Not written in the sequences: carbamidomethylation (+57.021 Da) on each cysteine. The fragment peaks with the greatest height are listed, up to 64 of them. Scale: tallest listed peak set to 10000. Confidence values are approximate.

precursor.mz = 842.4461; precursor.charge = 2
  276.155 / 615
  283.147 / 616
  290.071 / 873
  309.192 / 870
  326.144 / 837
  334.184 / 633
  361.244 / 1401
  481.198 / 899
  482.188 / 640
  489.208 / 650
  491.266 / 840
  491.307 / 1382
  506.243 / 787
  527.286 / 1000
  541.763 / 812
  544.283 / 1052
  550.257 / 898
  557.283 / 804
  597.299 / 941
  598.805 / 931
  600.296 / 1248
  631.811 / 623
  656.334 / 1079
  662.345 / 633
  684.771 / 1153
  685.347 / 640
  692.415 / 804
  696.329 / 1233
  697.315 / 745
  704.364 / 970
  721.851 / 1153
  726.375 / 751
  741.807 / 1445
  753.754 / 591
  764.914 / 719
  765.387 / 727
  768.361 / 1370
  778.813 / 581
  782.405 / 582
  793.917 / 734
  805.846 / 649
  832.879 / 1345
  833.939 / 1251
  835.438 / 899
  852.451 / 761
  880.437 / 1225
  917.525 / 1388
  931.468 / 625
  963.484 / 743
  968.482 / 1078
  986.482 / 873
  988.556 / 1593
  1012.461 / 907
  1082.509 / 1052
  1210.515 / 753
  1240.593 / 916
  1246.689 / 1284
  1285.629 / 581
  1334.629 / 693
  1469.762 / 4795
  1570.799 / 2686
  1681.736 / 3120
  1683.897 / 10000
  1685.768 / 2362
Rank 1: LTHSEQALSDLQLTK
Est. probability: 0.99
Formula: C72H122N20O26
Calculated mass: 1682.8839 Da
Intensity explained: 41%
Cleavages seen: 7 of 14
Protein: Thyroid hormone receptor interactor 11 (Trip11, B2RY51)
Protein positions: 564-578
Protein's organism: Mus musculus
Precursor neutral mass: 1682.878 Da
Ion assignments:
- 361.244: y3
- 917.525: y8
- 988.556: y9
- 1469.762: y13
- 1570.799: y14
- 696.329: b6
- 880.437: b8
- 1082.509: b10
- 541.763: b10 2+
- 726.375: y13-H2O 2+
- 334.184: b3-H2O
- 550.257: b5-H2O
- 852.451: a8
- 833.939: precursor-NH3 2+
- 1683.897: precursor
- 326.144: internal THS

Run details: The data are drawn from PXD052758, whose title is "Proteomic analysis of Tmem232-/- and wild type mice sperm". The origin of the sample is Mus musculus. Sample details: material: sperm from caudal epididymis; time: 8 weeks old; multiplexed genotypes: Tmem232 knockout and wild type. Protease used: trypsin. Instrument = timsTOF Pro. Note that fragments of known charge are reported as if singly charged.